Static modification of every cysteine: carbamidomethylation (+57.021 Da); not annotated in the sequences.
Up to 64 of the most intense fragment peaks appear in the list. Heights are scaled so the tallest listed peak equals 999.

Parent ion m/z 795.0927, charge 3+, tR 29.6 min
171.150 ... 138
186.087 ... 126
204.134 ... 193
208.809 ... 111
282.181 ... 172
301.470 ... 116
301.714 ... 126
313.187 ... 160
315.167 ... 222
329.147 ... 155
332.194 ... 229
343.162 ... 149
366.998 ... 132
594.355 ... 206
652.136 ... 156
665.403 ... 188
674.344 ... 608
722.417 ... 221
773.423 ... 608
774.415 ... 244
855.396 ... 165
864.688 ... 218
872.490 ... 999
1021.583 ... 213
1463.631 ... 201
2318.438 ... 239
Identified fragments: no assignments
Likeliest peptide: no peptide assigned

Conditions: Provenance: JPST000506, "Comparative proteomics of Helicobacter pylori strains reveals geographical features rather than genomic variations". Experimental condition: organism: Helicobacter pylori. Protease for the digest: trypsin.